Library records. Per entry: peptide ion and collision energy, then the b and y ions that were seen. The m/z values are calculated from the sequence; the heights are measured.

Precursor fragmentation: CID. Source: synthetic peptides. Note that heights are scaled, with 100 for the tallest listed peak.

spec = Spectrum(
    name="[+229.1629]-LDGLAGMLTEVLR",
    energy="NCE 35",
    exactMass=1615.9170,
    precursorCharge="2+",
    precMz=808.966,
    mz_array=[288.203,343.254,387.271,458.281,459.758,495.276,515.303,516.314,551.818,617.362,628.387,699.424,730.446,756.445,861.486,887.486,918.508,989.545,1000.570,1101.618,1102.629,1159.650,1230.660,1274.677,1329.729,1442.813],
    intensity_array=[1,13,13,84,10,1,17,4,5,5,31,25,8,26,6,29,35,33,15,5,8,100,18,32,11,12],
    annotation=["y2","b1","y3","b2","y8 2+","y9 2+","b3","y4","y10 2+","y5","b4","b5","y6","b6","y7","b7","y8","y9","b8","b9","y10","y11","b10","y12","b11","b12"]
)

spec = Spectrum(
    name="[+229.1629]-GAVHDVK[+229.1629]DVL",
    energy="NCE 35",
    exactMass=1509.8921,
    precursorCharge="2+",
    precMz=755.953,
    mz_array=[287.192,358.229,457.297,577.343,583.358,594.356,612.861,640.872,690.406,703.455,709.383,802.524,808.451,917.551,1054.609,1153.678,1224.715],
    intensity_array=[1,6,10,1,9,9,2,100,40,6,28,23,3,7,11,3,1],
    annotation=["b1","b2","b3","y8 2+","b7 2+","b4","y9 2+","b8 2+","b9 2+","y4","b5","y5","b6","y6","y7","y8","y9"]
)

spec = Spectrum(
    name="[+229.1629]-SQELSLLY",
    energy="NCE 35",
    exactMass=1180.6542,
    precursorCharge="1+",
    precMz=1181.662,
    mz_array=[445.261,574.303,687.387,774.419,887.504,1000.588],
    intensity_array=[3,16,19,35,61,100],
    annotation=["b2","b3","b4","b5","b6","b7"]
)

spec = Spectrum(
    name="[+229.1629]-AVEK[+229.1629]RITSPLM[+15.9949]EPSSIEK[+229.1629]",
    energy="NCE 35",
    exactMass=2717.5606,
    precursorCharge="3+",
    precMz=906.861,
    mz_array=[376.276,505.318,529.318,705.434,777.493,851.010,886.576,889.519,1095.632,1172.153],
    intensity_array=[29,14,14,14,29,14,57,100,14,29],
    annotation=["y1","y2","b3","y4","b10 2+","b11 2+","b4","y6","y15 2+","b17 2+"]
)

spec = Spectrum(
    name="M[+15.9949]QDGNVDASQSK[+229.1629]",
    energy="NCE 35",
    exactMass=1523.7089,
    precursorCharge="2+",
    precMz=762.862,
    mz_array=[376.276,391.128,448.150,463.308,482.269,562.193,591.366,625.315,661.261,678.398,689.344,749.435,776.288,847.325,864.462,934.357,963.531,1062.416,1077.574,1134.595,1149.448,1249.622],
    intensity_array=[18,6,4,40,2,17,23,6,45,52,5,32,1,12,100,2,18,4,7,20,2,19],
    annotation=["y1","b3","b4","y2","y7 2+","b5","y3","y10 2+","b6","y4","y11 2+","y5","b7","b8","y6","b9","y7","b10","y8","y9","b11","y10"]
)

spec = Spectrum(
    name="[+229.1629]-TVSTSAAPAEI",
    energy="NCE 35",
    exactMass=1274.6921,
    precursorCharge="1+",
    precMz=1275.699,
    mz_array=[429.234,430.286,517.318,618.366,705.398,776.435,847.472,944.525,1015.562,1144.605],
    intensity_array=[2,3,4,6,15,38,100,3,8,30],
    annotation=["y4","b2","b3","b4","b5","b6","b7","b8","b9","b10"]
)

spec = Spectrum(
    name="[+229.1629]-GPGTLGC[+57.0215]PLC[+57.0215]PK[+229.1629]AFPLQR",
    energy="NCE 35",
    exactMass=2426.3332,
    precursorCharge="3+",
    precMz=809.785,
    mz_array=[287.192,303.178,366.214,416.262,441.266,513.314,542.314,544.843,593.369,655.398,660.383,673.384,712.419,729.926,731.420,778.453,848.968,858.468,872.450,884.486,886.979,943.521,958.020,969.503,994.045,1006.547,1022.555,1063.089,1071.082,1082.587,1088.678,1127.118,1185.731,1242.617,1345.761,1458.845,1555.898,1772.950],
    intensity_array=[10,2,1,3,5,38,27,3,56,22,19,32,26,8,22,93,21,14,67,32,35,37,100,4,14,6,6,13,76,27,5,50,63,23,19,2,13,4],
    annotation=["b1","y2","y6 2+","y3","b3","y4","b4","y7 2+","y8 2+","b5","y5","y9 2+","b6","y10 2+","y6","y11 2+","b12 2+","y12 2+","b7","b13 2+","y13 2+","y14 2+","b14 2+","b8","y15 2+","b15 2+","y16 2+","b16 2+","y17 2+","b9","y7","b17 2+","y8","b10","y9","y10","y11","y13"]
)